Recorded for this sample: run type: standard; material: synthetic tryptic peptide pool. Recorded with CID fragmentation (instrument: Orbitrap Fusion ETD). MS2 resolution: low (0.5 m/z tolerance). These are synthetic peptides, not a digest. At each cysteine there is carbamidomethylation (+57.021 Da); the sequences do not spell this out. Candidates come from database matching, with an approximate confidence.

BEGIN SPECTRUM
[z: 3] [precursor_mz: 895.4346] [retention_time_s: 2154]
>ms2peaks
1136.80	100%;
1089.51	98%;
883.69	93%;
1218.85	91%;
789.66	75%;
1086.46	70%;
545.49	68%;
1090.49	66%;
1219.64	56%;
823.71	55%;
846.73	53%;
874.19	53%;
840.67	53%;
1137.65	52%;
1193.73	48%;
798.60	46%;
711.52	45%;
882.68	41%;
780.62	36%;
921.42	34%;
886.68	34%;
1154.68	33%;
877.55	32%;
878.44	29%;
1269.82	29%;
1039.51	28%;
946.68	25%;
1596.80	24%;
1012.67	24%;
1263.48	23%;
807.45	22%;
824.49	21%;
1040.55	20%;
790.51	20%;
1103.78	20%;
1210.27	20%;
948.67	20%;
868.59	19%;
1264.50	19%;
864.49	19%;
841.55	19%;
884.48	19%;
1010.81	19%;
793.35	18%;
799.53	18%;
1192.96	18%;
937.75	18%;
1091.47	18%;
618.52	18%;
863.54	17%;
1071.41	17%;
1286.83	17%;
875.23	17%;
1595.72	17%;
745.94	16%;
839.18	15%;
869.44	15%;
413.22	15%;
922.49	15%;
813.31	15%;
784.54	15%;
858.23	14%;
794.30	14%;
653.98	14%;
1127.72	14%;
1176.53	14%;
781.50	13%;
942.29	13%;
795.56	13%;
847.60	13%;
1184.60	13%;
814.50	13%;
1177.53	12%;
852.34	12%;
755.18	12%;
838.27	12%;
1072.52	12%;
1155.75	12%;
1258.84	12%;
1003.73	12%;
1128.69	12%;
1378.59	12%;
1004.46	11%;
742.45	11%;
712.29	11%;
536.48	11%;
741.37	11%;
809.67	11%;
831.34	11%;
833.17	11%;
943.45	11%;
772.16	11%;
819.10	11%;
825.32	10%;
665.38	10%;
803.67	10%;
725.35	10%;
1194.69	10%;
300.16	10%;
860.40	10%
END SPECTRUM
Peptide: LGELTM(+15.99)QLHPVADSSPAGAKWTETE
Confidence: confident
Modified residues: oxidation on M6; Chemical formula: C116H182N30O41S; Calculated mass: 2683.2799 Da; Matched intensity: 49%; Backbone bonds with an ion: 17 of 24; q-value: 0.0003; Neutral mass: 2683.282 Da; Termini: one end was not made by the enzyme; Residues whose order the peaks leave open: L1-E3, L8-H9, P10-V11, P16-A17, T22-E23, T24-E25
What each peak is:
y5: 665.38
y6: 793.35
y7: 864.49
y8: 921.42
y10: 1089.51
y10^2+: 545.49
y11: 1176.53
y12: 1263.48
y13: 1378.59
y14^2+: 725.35
y16^2+: 823.71
y18^2+: 948.67
y19^2+: 1012.67
y20^2+: 1086.46
b3: 300.16
b4: 413.22
b9: 1039.51
b11^2+: 618.52
b12^2+: 653.98
b13^2+: 711.52
b14^2+: 755.18
b15: 1595.72
b15^2+: 798.60
b17^2+: 882.68
b19^2+: 946.68
b20^2+: 1010.81
b21^2+: 1103.78
b23^2+: 1218.85
b7 or b15-H2O^2+: 789.66
b24^3+ or b16^2+: 846.73
y21^2+ or b10: 1136.80
y8 isotope: 922.49
b9 isotope: 1040.55
y10 isotope: 1090.49
y11 isotope: 1177.53
y12 isotope: 1264.50